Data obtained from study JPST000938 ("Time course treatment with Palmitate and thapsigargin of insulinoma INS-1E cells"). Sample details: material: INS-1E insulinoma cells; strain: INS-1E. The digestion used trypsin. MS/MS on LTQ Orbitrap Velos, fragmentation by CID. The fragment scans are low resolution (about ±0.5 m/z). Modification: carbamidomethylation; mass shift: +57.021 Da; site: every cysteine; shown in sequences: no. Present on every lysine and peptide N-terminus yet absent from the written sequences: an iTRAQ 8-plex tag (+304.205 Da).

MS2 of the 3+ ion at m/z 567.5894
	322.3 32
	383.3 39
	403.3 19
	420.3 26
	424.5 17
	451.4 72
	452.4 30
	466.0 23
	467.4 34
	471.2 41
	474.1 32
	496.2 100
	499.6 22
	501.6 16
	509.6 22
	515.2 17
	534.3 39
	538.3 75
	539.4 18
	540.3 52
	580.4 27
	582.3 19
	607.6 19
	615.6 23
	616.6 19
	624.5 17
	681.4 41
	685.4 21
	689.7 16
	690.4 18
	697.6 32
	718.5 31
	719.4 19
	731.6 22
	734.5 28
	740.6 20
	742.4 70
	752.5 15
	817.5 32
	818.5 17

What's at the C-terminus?
Arginine (R)

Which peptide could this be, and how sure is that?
{"DM[Oxidation]SGTM[Oxidation]GFSEFR": "firm, 99%"}

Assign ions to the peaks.
496.2 y8^2 | 538.3 y4 | 451.4 y3 | 742.4 y6 | 681.4 b10-H2O^2 | 322.3 y2 | 452.4 y3 isotope | 420.3 b1 | 685.4 y5 | 582.3 b8^2 | 690.4 b10^2

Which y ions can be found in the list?
y2, y3, y4, y5, y6 and y8.

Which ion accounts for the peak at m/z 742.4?
Peak m/z 742.4 -> y6: the last 6 residues (GFSEFR), charge 1+.